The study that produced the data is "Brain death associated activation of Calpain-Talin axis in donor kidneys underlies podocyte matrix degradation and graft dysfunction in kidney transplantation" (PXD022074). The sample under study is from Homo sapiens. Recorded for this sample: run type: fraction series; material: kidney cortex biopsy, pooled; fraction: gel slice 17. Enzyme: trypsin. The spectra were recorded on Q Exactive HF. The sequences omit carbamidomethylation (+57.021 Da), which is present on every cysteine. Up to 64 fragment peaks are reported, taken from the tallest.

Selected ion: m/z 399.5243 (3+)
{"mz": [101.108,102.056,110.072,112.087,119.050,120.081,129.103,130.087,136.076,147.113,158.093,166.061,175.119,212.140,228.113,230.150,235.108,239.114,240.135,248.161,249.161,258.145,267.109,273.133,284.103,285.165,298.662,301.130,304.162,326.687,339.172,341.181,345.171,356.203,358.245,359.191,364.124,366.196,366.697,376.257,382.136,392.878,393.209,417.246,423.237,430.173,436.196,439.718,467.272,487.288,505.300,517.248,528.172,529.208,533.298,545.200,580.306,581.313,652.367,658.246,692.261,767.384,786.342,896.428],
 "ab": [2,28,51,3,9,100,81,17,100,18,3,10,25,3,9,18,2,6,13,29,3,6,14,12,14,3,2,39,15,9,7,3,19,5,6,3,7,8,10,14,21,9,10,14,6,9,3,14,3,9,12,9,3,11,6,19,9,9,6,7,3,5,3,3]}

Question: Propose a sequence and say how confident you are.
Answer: YHEDFEKTK
Chance of being right: 99%

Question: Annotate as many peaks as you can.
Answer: 147.11 [y1] | 248.16 [y2] | 376.26 [y3] | 505.30 [y4] | 652.37 [y5] | 326.69 [y5²⁺] | 767.38 [y6] | 896.43 [y7] | 517.25 [y8²⁺] | 345.17 [y8³⁺] | 301.13 [b2] | 430.17 [b3] | 545.20 [b4] | 692.26 [b5] | 129.10 [y1-H2O] | 130.09 [y1-NH3] | 230.15 [y2-H2O] | 358.25 [y3-H2O] | 487.29 [y4-H2O] | 439.72 [y7-H2O²⁺] | 273.13 [a2] | 239.11 [int(HE-CO)] | 240.14 [int(EK-H2O)] | 258.15 [int(EK)] | 267.11 [int(HE)] | 341.18 [int(EKT-H2O)] | 359.19 [int(EKT)] | 364.12 [int(HED-H2O)] | 382.14 [int(HED)] | 529.21 [int(HEDF)] | 101.11 [imm. K] | 102.06 [imm. E] | 110.07 [imm. H] | 120.08 [imm. F] | 136.08 [imm. Y]